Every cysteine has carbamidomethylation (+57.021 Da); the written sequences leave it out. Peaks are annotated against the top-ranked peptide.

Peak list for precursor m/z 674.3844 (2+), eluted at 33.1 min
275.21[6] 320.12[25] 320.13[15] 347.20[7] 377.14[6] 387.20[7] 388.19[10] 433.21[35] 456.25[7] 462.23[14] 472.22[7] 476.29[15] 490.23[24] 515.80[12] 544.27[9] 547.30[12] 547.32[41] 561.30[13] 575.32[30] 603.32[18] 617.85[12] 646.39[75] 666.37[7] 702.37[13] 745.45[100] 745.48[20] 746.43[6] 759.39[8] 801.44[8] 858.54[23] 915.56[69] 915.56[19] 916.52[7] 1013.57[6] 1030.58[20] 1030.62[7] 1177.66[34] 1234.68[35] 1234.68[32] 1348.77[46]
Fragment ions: 275.21 y2 | 476.29 y4 | 547.32 y5 | 646.39 y6 | 745.45 y7 | 858.54 y8 | 915.56 y9 | 1030.58 y10 | 515.80 y10 2+ | 1177.66 y11 | 1234.68 y12 | 617.85 y12 2+ | 433.21 b4 | 490.23 b5 | 603.32 b6 | 702.37 b7 | 801.44 b8 | 1013.57 y10-NH3 | 472.22 b5-H2O | 575.32 a6 | 320.13 int. GFD
Call: IGFDGIVVASNKK
Conf.: 99%
Error: -1.2 ppm | Explained intensity: 64% | Protein match: Phosphate-binding protein (CCNA_01583, A0A0H3C9T4) | Position in protein: 108-120 | Observed mass: 1346.754 Da | Order not fixed by the main ion series: S10-N11

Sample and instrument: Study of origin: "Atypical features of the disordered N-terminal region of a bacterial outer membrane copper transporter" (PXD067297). Organism: Caulobacter vibrioides NA1000. Recorded for this sample: strain: NA1000; medium: PYE. Digestion of the proteins employed trypsin. Spectra were acquired on timsTOF Pro.